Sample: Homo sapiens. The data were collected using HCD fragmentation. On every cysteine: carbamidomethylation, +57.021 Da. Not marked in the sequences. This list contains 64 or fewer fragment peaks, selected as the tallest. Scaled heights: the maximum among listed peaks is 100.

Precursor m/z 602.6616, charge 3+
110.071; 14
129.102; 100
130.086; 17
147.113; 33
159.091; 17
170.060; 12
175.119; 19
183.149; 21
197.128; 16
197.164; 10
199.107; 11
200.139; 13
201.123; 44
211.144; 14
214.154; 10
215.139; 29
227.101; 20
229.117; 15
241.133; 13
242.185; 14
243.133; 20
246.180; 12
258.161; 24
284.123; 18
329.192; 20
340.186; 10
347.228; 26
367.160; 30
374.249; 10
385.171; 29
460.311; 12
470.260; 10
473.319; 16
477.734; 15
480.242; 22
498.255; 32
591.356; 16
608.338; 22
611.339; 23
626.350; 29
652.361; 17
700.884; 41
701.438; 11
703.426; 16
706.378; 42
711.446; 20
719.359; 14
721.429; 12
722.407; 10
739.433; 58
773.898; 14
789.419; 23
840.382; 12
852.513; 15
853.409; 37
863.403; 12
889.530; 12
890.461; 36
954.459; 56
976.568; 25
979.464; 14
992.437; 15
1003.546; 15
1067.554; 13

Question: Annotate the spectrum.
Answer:
147.113	y1+ +K
246.180	y2+ +V
347.228	y3+ +T
460.311	y4+ +L
591.356	y5+ +M
706.378	y6+ +D
853.409	y7+ +M(+15.99)
954.459	y8+ +T
477.734	y8++
1067.554	y9+ +L
242.185	b2+ +KI
626.350	b6+
739.433	b7+ +I
852.513	b8+ +L
129.102	y1-H2O+
130.086	y1-NH3+
789.419	y7-CH4SO+
890.461	y8-CH4SO+
1003.546	y9-CH4SO+
773.898	y14-H2O++
608.338	b6-H2O+
721.429	b7-H2O+
722.407	b7-NH3+
284.123	int(PEG)
340.186	int(IPE)
385.171	int(PEGT)
498.255	int(PEGTI)
611.339	int(PEGTIL)

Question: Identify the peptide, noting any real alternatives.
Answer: KIPEGTILTM(+15.99)DMLTVK
Est. probability: 99%
Other possibilities: none

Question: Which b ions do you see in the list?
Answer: b2, b6, b7 and b8.

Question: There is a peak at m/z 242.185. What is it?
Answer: Ion b2+ is the peak at m/z 242.185: the first 2 residues (KI), charge 1+.